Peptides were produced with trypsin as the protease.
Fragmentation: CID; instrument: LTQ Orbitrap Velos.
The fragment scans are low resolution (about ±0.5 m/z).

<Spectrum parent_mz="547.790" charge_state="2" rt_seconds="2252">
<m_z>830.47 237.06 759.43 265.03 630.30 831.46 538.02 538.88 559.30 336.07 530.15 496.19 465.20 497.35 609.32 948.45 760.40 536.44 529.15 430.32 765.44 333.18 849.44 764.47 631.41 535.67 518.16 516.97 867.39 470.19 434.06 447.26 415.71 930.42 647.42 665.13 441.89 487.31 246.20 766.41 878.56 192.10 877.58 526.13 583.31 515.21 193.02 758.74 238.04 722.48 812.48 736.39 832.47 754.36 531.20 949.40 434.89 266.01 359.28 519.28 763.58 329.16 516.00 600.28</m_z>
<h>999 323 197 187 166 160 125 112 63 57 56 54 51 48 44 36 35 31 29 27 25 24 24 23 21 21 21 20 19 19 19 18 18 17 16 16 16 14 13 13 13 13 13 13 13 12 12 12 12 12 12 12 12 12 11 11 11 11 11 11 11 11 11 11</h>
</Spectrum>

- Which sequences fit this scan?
  TYAEAEALVK
Confidence: confident, 99%

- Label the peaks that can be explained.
  a2 (237.06) | b2 (265.03) | b3 (336.07) | y4 (430.32) | b4 (465.20) | b5-18 (518.16) | y5 (559.30) | y6 (630.30) | y6 iso1 (631.41) | y7 (759.43) | y7 iso1 (760.40) | y8 (830.47) | y8 iso1 (831.46) | b8 (849.44) | b9 (948.45) | b9 iso1 (949.40)

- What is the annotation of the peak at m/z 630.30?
  The ion y6 accounts for m/z 630.30: the last 6 residues (AEALVK), charge 1+.

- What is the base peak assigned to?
  Peak at m/z 830.47, assigned y8: the last 8 residues (AEAEALVK), charge 1+.

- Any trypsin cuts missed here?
  None present.

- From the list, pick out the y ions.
  y4, y5, y6, y7 and y8.